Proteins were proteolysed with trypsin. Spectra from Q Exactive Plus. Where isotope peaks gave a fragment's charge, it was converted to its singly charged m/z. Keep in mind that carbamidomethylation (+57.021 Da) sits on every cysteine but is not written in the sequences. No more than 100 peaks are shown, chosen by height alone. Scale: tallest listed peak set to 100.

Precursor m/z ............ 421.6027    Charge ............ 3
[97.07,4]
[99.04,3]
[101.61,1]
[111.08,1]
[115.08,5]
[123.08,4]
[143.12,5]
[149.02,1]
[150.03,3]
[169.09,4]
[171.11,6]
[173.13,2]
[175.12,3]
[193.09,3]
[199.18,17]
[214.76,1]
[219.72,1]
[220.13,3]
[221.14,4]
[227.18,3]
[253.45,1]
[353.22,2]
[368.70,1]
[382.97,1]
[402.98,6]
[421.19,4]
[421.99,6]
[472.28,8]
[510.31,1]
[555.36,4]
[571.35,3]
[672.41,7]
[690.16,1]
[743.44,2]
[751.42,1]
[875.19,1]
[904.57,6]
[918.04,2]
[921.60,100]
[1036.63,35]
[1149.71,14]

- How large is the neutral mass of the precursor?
  The calculation (m/z − 1.00728) × 3 returns 1261.786 Da.

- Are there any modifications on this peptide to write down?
  The answer is no.

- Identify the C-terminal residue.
  R, arginine.

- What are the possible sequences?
    LIDPLRPLLGR - near certain, 99%

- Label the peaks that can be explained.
  175.12 y1+
555.36 y5+
921.60 y8+
1036.63 y9+
1149.71 y10+
227.18 b2+
904.57 y8-NH3+
510.31 y9-NH3++
199.18 a2+
143.12 LG-CO internal
171.11 LG internal

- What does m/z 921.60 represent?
  m/z 921.60: y8+, the last 8 residues (PLRPLLGR), charge 1+.